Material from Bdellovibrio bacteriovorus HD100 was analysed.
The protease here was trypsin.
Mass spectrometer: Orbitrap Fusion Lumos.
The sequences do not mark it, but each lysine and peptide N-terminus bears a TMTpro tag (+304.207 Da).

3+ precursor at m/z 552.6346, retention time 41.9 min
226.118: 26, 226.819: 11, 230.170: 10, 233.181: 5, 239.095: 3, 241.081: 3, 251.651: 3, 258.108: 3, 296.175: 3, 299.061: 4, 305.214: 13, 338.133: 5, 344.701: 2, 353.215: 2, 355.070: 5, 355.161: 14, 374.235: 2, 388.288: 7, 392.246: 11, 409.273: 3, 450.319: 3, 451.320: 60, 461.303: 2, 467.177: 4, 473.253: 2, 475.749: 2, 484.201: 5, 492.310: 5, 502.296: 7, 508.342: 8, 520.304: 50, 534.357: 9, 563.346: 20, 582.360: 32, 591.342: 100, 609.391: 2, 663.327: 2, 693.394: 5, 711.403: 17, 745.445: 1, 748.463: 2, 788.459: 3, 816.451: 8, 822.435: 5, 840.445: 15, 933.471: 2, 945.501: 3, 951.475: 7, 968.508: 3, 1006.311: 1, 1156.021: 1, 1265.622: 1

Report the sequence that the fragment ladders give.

The precursor has m/z 552.6346 and charge 3+, which gives a neutral mass of 1654.882 Da.

The y-ion series, read from the C-terminus, with a start of 19.018 (water plus a proton):
y1 451.320: +432.302 = K(+304.21)
y2 582.360: +131.040 = M
y3 711.403: +129.043 = E
y4 840.445: +129.042 = E
y5 968.508: +128.063 = Q
Between the last y ion and the whole peptide (MH+): 687.38 = an open gap

b series, N-terminal residue first, counted from a proton (1.007):
b1 392.246: +391.239 = S with the terminal +304.21
b2 520.304: +128.058 = Q
b3 591.342: +71.038 = A
b5 816.451: +225.109 = possibly P + Q
b6 945.501: +129.050 = E
Last b ion to MH+ minus water: 692.38 = an open gap

Joining the ladders at b 591.342 and y 968.508: 97.05 = P

Sequence matched: SQAPQEEMK (theoretical mass 1654.885 Da).

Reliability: 99%
Matched peaks:
  451.320 y1
  582.360 y2
  711.403 y3
  840.445 y4
  968.508 y5
  392.246 b1
  520.304 b2
  591.342 b3
  816.451 b5
  945.501 b6
  693.394 y3-H2O
  822.435 y4-H2O
  951.475 y5-NH3
  475.749 y5-H2O 2+
  502.296 b2-H2O
  492.310 a2
  563.346 a3
  788.459 a5
  226.118 internal-PQ
  258.108 internal-QE
  355.161 internal-PQE
  484.201 internal-PQEE
  305.214 tag ion